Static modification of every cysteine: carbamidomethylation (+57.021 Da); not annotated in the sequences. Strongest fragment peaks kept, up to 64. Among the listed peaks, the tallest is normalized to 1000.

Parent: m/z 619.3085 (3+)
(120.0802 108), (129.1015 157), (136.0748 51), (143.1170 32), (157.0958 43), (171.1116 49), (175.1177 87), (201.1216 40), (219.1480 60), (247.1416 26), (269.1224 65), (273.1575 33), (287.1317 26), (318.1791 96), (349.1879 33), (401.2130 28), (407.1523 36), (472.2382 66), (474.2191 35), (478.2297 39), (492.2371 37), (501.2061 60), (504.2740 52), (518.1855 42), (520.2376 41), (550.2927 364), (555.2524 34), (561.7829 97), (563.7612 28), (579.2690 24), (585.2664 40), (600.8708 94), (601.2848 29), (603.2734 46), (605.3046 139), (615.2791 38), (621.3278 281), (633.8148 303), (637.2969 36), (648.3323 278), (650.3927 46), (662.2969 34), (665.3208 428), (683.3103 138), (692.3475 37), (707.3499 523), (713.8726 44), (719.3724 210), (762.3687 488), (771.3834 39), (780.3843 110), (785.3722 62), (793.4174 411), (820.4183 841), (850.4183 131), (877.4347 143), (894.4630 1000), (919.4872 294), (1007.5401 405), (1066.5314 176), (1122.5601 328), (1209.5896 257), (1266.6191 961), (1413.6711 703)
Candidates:
  GVGTQFGSDITKDFLDR (secure, 99%)
Modified residues: none | Elemental formula: C81H126N22O28 | Theoretical neutral mass: 1854.9112 Da | Intensity explained: 66% | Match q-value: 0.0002 | Protein: protein-serine/threonine phosphatase (PPAR00522_LOCUS8211, A0A7S0V1I2) | Position in protein: 440-456 | Stretches of unproven order: G1-V2, G3-T4, F14-D16
Peak labels:
120.0802 → immonium F
129.1015 → a2+
157.0958 → b2+
175.1177 → y1+
269.1224 → int GTQ-H2O
287.1317 → int GTQ
407.1523 → int FGSD
504.2740 → y8++
550.2927 → y4+
561.7829 → y9++
605.3046 → y10++
633.8148 → y11++
665.3208 → y5+
707.3499 → y12++
762.3687 → y13-H2O++
771.3834 → y13++
793.4174 → y6+
850.4183 → y15++
877.4347 → y7-NH3+
894.4630 → y7+
1007.5401 → y8+
1122.5601 → y9+
1209.5896 → y10+
1266.6191 → y11+
1413.6711 → y12+

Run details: This one is from Polytomella sp. SAG 198.80. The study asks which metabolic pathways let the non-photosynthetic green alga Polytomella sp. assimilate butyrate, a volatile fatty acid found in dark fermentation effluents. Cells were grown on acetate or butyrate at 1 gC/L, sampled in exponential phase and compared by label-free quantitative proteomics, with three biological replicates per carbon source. Experimental condition: strain: SAG 198.80; material: cells; medium: HAP medium with acetate (1 gC/L); time: exponential growth phase. The proteins had been digested by trypsin. MS/MS acquired on Q Exactive HF.